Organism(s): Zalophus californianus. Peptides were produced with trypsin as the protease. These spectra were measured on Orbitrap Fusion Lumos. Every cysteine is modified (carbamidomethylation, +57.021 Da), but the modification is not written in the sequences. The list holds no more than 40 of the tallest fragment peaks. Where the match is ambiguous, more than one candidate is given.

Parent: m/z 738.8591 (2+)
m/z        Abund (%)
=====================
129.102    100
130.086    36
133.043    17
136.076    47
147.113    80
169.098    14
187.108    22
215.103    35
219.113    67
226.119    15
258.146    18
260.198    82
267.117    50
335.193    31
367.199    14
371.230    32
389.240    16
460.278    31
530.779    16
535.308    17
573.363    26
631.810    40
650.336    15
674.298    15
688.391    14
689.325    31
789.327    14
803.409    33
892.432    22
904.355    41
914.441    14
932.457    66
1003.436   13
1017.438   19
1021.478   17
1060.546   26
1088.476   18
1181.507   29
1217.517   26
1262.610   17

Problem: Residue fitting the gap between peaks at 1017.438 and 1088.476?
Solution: It works out to 71.038, which fits alanine (A) (residue mass 71.037).

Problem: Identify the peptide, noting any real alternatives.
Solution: VDSDKEDDIAELK, confident, 99%

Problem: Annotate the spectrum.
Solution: 129.102 y1-H2O, 260.198 y2, 147.113 y1, 932.457 y8, 904.355 b8, 631.810 y11(2+), 130.086 y1-NH3, 215.103 b2, 803.409 y7, 371.230 y3-H2O, 689.325 y12(2+), 460.278 y4, 1060.546 y9, 573.363 y5, 1217.517 b11, 187.108 a2, 1017.438 b9, 258.146 int KE, 1088.476 b10, 1262.610 y11, 389.240 y3, 530.779 y9(2+), 674.298 b6, 789.327 b7, 914.441 y8-H2O, 688.391 y6
Further peaks fit a co-eluting peptide: YMCENQDSISTK [z=2] - 335.193 y3, 535.308 y5, 650.336 y6, 1021.478 y9, 1181.507 y10